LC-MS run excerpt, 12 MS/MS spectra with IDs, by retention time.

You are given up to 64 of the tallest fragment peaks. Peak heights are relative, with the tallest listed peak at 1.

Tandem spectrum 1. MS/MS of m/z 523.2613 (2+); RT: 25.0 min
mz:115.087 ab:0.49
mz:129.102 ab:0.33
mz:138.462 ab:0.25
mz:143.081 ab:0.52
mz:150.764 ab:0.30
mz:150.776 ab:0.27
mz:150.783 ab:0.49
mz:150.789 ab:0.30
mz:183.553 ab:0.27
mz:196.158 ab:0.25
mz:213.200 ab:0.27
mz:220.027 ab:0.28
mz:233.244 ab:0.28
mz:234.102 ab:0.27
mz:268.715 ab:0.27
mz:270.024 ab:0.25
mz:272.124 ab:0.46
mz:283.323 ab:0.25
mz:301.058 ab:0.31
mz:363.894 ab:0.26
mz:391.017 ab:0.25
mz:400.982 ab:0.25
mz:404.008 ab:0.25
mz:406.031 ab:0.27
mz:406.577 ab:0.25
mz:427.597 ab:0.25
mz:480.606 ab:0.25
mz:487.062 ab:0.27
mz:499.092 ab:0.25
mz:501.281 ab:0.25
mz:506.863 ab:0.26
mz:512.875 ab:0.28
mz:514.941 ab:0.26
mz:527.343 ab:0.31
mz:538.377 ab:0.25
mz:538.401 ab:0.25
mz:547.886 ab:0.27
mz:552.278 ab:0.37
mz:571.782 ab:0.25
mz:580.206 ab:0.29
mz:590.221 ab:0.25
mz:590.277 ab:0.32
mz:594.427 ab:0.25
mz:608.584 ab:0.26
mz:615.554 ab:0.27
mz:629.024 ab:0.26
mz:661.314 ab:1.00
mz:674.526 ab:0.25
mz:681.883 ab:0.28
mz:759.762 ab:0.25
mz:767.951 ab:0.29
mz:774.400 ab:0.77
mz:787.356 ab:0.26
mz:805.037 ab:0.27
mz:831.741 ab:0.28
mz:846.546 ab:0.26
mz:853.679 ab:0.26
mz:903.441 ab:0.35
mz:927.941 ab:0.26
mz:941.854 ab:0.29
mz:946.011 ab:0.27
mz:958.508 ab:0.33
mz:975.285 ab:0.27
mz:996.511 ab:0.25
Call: AAELAEANEK
Reliability: fairly high
Marked peaks:
115.087	a2
129.102	y1-H2O
143.081	b2
272.124	b3
590.277	y5
661.314	y6
774.400	y7
903.441	y8

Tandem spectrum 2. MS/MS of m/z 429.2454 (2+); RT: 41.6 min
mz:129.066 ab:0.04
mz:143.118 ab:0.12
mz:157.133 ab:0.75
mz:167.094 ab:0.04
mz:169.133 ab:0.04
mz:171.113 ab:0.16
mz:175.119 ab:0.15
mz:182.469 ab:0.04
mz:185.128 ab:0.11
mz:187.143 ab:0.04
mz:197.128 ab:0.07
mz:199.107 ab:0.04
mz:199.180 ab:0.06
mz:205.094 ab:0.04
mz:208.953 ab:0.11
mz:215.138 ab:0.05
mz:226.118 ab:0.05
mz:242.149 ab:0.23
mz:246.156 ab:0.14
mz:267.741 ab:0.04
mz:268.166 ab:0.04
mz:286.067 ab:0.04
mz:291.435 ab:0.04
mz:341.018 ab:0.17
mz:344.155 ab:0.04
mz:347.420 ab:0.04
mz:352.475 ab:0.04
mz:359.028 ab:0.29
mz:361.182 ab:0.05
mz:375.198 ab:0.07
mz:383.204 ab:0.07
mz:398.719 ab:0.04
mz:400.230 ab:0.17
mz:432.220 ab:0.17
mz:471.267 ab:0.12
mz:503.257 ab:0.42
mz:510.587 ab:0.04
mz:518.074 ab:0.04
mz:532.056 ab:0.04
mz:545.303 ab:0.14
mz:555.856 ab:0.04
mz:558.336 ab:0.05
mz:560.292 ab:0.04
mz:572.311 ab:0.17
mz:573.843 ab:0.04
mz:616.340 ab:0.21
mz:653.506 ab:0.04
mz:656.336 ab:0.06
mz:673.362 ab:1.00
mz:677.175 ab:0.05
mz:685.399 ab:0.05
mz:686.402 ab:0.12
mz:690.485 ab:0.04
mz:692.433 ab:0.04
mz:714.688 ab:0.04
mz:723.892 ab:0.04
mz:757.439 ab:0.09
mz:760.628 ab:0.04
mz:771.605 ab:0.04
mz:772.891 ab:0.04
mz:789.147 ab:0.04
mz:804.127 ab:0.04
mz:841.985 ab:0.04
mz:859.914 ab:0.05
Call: AIGAGLEAR
Reliability: high
Marked peaks:
129.066	int GA
143.118	int IG-CO
157.133	a2
171.113	int IG
175.119	y1
185.128	b2
242.149	b3
246.156	y2
375.198	y3
545.303	y5
616.340	y6
656.336	y7-NH3
673.362	y7

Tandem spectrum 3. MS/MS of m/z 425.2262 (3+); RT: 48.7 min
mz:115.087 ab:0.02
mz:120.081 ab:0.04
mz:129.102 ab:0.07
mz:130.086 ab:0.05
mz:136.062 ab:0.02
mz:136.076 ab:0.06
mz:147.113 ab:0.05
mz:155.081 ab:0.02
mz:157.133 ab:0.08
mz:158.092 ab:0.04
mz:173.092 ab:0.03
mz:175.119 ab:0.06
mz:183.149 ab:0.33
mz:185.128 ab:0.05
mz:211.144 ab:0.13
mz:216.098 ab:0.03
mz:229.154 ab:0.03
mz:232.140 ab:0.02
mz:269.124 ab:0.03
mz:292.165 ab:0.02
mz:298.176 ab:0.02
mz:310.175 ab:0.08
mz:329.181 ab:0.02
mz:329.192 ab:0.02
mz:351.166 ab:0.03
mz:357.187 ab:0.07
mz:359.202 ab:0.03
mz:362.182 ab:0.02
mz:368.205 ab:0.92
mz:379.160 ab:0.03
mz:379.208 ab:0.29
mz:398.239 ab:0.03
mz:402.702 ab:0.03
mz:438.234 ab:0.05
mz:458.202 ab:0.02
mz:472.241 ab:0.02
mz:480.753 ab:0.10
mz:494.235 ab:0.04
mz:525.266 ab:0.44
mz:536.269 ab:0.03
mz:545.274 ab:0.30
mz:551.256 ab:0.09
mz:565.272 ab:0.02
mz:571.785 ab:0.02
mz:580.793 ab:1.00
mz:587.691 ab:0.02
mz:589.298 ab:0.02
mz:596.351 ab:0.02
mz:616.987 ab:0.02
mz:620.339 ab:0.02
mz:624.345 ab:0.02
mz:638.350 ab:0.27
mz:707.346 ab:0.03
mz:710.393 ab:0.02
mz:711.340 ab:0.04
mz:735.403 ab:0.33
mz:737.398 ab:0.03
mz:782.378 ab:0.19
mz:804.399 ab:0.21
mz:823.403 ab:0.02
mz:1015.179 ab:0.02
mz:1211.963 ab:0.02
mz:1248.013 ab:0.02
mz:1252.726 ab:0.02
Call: IAERPGVGDFGR
Reliability: high
Marked peaks:
120.081	immonium F
155.081	int PG
157.133	a2
158.092	y1-NH3
175.119	y1
185.128	b2
232.140	y2
357.187	int AER
362.182	y3-NH3
379.208	y3
402.702	y8^2
472.241	y9-NH3^2
480.753	y9^2
494.235	y4
536.269	y10-H2O^2
545.274	y10^2
551.256	y5
571.785	y11-H2O^2
580.793	y11^2
596.351	a6
624.345	b6
707.346	y7
804.399	y8
Apparently also in the isolation window: LPISGAYK [z=2] - y1 147.113, b2 211.144, y2 310.175, y4 438.234, y5 525.266, y6 638.350, y7 735.403

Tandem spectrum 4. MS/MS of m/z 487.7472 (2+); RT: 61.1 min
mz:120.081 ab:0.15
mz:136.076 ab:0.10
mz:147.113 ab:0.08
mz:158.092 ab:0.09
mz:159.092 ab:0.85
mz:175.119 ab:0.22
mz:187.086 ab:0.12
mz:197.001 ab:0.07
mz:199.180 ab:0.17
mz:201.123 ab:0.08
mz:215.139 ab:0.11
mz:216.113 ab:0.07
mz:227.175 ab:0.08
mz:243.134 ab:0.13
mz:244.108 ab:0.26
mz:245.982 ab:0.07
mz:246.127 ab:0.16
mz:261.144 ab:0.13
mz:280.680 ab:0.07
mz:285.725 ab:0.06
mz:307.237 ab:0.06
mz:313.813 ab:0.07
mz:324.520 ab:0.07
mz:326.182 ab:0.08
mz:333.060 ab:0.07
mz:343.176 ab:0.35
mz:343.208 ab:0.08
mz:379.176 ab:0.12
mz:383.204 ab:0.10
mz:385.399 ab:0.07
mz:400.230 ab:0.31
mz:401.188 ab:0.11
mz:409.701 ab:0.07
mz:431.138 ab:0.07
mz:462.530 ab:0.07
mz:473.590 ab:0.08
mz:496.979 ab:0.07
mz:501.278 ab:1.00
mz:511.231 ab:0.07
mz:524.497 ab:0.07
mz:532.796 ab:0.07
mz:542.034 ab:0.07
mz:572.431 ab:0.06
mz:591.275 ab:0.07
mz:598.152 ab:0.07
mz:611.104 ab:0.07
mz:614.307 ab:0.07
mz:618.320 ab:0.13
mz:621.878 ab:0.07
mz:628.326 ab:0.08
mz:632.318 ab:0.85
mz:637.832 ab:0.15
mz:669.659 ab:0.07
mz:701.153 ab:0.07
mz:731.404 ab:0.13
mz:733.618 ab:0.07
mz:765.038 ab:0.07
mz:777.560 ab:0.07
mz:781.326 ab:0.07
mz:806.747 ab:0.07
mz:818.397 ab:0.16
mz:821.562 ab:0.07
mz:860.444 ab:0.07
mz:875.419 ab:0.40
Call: VGWMTGPAR
Reliability: high
Marked peaks:
158.092	y1-NH3
159.092	immonium W
175.119	y1
216.113	int GW-CO
244.108	int GW
326.182	y3-NH3
343.176	b3
343.208	y3
383.204	y4-NH3
400.230	y4
401.188	y7-NH3^2
409.701	y7^2
501.278	y5
614.307	y6-H2O
632.318	y6
818.397	y7
875.419	y8

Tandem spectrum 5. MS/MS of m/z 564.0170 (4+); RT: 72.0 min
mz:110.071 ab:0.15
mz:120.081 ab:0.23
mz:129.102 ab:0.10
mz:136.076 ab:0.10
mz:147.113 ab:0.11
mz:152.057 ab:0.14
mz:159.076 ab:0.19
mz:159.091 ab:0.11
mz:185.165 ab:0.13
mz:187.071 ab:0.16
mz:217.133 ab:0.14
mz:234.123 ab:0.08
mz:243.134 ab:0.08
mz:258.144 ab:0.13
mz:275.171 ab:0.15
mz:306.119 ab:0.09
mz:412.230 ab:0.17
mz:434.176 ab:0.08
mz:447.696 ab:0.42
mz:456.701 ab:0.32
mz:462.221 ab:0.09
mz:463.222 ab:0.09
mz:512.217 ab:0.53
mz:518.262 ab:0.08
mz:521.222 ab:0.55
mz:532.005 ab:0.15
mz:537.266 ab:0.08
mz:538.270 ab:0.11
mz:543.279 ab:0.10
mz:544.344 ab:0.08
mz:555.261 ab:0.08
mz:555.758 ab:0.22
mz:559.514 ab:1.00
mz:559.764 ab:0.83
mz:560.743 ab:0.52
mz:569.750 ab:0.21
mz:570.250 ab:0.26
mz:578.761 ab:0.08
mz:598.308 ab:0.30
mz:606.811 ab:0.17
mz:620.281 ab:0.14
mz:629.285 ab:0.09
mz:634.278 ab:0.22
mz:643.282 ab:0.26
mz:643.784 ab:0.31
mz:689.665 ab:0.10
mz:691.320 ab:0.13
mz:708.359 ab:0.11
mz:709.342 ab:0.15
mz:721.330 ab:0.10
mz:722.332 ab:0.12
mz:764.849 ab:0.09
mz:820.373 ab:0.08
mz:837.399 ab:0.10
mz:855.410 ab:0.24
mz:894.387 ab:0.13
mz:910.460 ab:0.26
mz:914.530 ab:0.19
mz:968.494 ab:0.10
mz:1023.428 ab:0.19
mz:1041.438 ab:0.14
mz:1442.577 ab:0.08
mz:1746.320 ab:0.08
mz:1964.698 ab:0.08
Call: EGHRPGYDEPFLEQWHQK
Reliability: high
Marked peaks:
110.071	immonium H
120.081	immonium F
129.102	y1-H2O
136.076	immonium Y
147.113	y1
159.076	a2
159.091	immonium W
187.071	b2
243.134	int LE
258.144	y2-NH3
275.171	y2
306.119	b3-H2O
412.230	y3
447.696	b8-H2O^2
456.701	b8^2
462.221	b4-H2O
512.217	b9-H2O^2
518.262	int FLEQ
521.222	b9^2
559.514	prec-H2O^4
559.764	prec-NH3^4
560.743	b10-H2O^2
569.750	b10^2
570.250	b10^2 iso1
598.308	y4
606.811	y9^2
634.278	b11-H2O^2
643.282	b11^2
643.784	b11^2 iso1
689.665	y16^3
709.342	y5-NH3
837.399	y6-H2O
855.410	y6
894.387	b8-H2O
968.494	y7
1023.428	b9-H2O
1041.438	b9

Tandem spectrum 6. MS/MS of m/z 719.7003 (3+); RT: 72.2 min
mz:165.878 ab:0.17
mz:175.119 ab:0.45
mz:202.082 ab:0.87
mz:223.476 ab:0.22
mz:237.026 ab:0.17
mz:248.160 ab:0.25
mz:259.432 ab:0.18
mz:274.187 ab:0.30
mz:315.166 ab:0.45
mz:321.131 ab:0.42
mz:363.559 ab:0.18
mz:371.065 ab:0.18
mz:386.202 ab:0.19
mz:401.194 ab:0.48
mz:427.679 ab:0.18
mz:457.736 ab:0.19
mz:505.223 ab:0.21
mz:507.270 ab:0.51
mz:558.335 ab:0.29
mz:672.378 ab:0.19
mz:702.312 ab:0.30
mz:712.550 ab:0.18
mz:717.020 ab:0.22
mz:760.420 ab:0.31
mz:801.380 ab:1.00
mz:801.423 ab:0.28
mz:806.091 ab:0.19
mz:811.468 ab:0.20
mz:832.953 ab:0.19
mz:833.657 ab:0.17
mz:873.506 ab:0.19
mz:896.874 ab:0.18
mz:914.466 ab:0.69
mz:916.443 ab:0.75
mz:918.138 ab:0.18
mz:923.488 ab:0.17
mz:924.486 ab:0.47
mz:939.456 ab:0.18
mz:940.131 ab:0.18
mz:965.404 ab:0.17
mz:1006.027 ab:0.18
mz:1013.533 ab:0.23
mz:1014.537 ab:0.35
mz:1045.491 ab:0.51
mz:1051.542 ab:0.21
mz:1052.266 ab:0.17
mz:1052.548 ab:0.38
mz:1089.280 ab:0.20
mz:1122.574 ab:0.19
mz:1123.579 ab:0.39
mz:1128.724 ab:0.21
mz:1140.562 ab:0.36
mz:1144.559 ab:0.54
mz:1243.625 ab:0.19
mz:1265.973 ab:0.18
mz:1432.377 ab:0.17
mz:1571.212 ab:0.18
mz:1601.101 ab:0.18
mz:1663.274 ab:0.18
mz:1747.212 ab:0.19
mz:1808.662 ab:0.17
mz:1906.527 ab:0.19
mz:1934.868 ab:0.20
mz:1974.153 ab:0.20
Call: M[+15.9949]AKPEEVIVVEDENGNIVR
Reliability: high
Marked peaks:
175.119	y1
274.187	y2
401.194	b7^2
457.736	b8^2
507.270	b9^2
558.335	y5
672.378	y6
702.312	b6
801.380	b7
801.423	y7
914.466	b8
916.443	y8
1013.533	b9
1045.491	y9
1144.559	y10
1243.625	y11

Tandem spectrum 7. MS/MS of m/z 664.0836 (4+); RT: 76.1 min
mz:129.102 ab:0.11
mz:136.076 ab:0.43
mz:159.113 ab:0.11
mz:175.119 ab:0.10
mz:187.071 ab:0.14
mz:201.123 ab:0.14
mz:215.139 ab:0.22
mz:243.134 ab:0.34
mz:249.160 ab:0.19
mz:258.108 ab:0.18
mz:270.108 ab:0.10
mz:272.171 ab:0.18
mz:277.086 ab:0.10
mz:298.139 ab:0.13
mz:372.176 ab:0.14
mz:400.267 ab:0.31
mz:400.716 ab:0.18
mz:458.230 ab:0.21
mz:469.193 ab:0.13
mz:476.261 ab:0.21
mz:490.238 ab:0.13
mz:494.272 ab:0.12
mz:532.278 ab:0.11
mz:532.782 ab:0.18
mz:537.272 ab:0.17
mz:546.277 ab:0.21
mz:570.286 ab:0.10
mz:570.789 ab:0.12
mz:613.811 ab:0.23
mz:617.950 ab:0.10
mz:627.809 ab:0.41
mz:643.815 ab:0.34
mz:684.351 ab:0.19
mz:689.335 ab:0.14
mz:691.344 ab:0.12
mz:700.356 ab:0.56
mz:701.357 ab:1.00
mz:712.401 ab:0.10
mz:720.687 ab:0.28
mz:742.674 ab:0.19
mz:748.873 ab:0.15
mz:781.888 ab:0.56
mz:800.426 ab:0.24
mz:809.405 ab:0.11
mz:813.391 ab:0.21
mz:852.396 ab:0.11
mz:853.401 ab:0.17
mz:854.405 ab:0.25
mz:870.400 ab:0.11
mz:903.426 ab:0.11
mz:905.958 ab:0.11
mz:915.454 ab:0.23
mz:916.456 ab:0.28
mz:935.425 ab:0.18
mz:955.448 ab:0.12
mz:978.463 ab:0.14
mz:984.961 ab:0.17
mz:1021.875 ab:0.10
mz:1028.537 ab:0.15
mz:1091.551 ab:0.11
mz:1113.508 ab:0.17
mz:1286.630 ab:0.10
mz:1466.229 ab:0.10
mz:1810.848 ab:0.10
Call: IDKHPNADSLYLEEIDVGEDKPR
Reliability: high
Marked peaks:
136.076	immonium Y
175.119	y1
187.071	int AD
201.123	a2
215.139	int LE-CO
243.134	int LE
272.171	y2
372.176	int LEE
400.267	y3
400.716	y7^2
458.230	y8^2
476.261	b4-H2O
494.272	b4
537.272	b10-H2O^2
546.277	b10^2
570.286	y10-H2O^2
570.789	y10-H2O^2 iso1
627.809	b11^2
643.815	y11^2
684.351	b12^2
700.356	y12^2
701.357	y6
720.687	y19^3
748.873	b13^2
781.888	y13^2
800.426	y7
813.391	b14^2
915.454	y8
978.463	b9
1028.537	y9
1091.551	b10
1286.630	y11

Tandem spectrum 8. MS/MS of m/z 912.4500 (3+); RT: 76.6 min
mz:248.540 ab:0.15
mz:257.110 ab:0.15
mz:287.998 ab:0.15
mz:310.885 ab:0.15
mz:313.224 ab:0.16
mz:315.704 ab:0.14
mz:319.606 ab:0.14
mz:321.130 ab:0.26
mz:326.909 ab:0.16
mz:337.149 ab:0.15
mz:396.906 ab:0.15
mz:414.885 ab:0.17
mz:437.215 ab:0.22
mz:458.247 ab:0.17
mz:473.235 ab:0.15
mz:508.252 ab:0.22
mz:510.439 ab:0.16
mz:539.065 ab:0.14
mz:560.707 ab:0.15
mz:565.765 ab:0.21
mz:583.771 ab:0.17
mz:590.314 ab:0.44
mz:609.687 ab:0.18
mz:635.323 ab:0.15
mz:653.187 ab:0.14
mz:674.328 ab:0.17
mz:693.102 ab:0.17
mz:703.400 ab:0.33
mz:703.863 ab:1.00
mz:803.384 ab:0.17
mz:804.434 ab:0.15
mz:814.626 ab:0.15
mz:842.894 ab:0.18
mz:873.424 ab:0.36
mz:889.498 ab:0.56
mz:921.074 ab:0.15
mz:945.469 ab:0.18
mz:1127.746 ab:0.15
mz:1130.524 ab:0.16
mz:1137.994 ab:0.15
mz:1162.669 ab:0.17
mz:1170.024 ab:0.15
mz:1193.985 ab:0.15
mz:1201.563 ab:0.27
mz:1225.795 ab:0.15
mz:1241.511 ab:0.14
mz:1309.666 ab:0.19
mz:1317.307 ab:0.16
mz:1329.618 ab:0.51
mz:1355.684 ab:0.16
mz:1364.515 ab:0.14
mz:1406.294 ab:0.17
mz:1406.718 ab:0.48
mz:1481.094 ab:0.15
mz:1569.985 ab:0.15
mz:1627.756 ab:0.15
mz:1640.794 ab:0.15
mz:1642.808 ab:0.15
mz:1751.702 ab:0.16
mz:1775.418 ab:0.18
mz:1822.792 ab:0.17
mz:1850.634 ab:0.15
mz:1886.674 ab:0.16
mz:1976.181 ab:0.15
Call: LRGESMQAAADAQPSSM[+15.9949]VSVIGLDSAK
Reliability: fairly high
Marked peaks:
437.215	b8^2
508.252	b10^2
565.765	b11^2
590.314	y6
674.328	b6
703.400	y7
703.863	y14^2
873.424	b8
889.498	y9
1130.524	b11
1201.563	b12
1309.666	y13
1329.618	b13
1406.718	y14

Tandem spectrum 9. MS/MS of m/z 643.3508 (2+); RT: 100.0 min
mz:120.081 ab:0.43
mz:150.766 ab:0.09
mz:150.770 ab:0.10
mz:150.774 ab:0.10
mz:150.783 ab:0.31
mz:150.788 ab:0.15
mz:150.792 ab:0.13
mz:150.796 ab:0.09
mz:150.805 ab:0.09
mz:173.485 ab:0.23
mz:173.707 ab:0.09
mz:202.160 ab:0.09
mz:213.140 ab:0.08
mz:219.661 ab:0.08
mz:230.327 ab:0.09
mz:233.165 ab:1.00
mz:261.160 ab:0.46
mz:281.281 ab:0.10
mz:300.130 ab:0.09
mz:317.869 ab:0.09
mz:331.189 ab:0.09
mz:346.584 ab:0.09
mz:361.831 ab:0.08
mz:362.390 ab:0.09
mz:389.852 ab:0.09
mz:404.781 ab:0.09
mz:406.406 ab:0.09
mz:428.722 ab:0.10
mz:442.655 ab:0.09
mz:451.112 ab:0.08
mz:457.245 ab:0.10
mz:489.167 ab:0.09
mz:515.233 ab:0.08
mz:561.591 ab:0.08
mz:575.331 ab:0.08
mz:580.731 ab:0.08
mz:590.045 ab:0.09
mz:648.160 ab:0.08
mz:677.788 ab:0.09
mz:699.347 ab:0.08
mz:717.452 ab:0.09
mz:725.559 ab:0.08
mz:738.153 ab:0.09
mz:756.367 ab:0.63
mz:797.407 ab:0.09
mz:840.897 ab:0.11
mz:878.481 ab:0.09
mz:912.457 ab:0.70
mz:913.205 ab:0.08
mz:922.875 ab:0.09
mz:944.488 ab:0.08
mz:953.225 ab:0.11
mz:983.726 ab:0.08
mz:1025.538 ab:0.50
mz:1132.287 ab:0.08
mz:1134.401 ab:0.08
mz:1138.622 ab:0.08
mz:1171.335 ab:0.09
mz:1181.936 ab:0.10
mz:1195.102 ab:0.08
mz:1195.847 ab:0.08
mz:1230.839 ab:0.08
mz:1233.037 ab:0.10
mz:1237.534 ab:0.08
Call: FLLGVGNQFYK
Reliability: high
Marked peaks:
120.081	immonium F
233.165	a2
261.160	b2
300.130	int GNQ
457.245	y3
699.347	y5
756.367	y6
912.457	y8
1025.538	y9
1138.622	y10

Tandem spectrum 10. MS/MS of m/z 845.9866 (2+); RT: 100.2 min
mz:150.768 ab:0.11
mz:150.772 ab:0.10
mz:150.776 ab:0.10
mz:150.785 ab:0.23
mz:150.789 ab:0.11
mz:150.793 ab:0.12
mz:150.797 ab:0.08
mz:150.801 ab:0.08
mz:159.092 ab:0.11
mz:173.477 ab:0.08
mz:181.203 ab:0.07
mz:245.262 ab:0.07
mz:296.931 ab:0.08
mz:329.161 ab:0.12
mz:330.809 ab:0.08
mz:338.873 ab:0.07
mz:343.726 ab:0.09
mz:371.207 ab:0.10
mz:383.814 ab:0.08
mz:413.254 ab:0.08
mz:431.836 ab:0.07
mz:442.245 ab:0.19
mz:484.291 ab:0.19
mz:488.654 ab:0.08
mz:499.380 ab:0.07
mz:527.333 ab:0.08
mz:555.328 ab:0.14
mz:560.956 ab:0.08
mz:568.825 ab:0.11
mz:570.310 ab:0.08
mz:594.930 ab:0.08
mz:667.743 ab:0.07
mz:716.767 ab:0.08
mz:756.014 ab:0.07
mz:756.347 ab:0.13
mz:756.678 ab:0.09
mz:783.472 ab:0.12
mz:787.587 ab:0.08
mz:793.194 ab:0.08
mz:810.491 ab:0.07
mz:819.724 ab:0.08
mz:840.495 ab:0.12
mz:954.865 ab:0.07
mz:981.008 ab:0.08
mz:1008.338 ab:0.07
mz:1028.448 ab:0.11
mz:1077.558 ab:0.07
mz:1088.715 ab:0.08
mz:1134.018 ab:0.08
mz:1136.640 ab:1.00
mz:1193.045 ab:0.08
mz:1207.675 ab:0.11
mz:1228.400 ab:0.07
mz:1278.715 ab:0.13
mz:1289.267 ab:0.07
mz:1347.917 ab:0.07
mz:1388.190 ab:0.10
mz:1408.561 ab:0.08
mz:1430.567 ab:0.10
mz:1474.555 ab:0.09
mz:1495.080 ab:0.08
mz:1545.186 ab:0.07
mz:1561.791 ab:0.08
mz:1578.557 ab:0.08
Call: LIWAAPAGAGPPTTVLR
Reliability: fairly high
Marked peaks:
159.092	immonium W
329.161	int WAA
371.207	int IWA
413.254	b3
442.245	int IWAA
484.291	b4
527.333	a5
555.328	b5
568.825	y12^2
783.472	y7
840.495	y8
1136.640	y12
1207.675	y13
1278.715	y14

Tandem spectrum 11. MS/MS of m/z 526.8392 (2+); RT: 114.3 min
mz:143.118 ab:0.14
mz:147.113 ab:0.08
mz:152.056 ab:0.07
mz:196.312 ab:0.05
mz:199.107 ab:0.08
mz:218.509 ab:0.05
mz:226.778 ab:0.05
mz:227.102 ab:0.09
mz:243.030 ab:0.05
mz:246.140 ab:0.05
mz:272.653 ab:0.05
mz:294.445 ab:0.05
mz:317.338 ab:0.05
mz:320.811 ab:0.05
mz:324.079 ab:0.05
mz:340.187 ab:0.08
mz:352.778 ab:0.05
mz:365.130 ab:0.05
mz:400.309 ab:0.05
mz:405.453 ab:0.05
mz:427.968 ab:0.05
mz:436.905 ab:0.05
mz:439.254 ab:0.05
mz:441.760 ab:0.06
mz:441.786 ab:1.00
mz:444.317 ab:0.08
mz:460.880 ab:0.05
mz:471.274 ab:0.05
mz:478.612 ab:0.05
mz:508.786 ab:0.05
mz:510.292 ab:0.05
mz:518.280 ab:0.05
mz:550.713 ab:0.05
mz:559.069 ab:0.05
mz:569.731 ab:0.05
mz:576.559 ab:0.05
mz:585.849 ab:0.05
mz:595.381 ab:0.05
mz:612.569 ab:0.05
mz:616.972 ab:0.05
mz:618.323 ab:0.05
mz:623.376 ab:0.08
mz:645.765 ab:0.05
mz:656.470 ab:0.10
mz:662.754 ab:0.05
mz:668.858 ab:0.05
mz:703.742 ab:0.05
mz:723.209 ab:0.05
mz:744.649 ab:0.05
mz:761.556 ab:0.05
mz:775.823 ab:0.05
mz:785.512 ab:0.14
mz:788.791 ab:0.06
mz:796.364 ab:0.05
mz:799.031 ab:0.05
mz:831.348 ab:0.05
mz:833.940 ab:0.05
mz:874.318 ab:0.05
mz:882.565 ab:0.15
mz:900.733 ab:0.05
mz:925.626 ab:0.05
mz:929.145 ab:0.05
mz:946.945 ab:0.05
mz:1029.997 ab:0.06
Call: GIPELVALLK
Reliability: high
Marked peaks:
143.118	a2
147.113	y1
340.187	int IPE
439.254	int PELV
441.786	y8^2
444.317	y4
510.292	b5
623.376	int PELVAL
656.470	y6
785.512	y7
882.565	y8

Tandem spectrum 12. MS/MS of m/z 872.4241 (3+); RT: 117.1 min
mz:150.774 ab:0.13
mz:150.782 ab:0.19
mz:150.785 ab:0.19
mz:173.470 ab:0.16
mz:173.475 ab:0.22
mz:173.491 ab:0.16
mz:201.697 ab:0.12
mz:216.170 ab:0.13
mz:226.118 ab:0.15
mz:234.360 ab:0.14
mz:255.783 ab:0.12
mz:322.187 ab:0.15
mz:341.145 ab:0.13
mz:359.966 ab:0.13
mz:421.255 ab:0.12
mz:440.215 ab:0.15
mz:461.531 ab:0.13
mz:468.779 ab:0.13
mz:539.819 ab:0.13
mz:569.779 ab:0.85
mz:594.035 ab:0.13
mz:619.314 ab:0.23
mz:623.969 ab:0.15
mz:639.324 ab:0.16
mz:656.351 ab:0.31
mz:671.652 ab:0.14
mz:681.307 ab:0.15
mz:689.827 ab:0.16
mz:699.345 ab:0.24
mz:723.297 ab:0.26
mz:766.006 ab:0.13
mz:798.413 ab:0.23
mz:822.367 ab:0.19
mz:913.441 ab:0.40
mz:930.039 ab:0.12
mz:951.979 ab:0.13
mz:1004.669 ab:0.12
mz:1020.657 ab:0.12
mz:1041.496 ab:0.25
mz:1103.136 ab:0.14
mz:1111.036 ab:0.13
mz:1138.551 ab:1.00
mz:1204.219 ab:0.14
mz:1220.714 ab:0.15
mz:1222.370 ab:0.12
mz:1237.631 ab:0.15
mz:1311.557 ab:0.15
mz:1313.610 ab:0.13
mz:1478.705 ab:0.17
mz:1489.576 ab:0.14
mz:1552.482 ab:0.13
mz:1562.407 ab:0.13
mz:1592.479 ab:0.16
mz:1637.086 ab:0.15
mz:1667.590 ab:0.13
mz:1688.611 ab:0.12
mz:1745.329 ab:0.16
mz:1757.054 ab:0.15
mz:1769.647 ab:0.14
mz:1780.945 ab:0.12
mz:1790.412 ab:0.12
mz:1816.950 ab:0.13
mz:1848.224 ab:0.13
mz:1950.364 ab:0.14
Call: KNLNWPYGEFEVPQDVYDVFR
Reliability: fairly high
Marked peaks:
226.118	b2-NH3
322.187	y2
341.145	int PQD
421.255	y3
440.215	int VPQD
569.779	y9^2
619.314	y10^2
639.324	b5-NH3
656.351	b5
681.307	b11-NH3^2
689.827	b11^2
699.345	y5
723.297	int PYGEFE
798.413	y6
913.441	y7
1041.496	y8
1138.551	y9
1237.631	y10

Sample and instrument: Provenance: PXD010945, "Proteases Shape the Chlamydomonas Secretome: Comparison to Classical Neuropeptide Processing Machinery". The sample is from Chlamydomonas reinhardtii. The sample: material: soluble secretome of mating gametes; extract: SDS-PAGE gel slice, tryptic digest. Protein cleavage by trypsin. Note that the instrument was Orbitrap Fusion.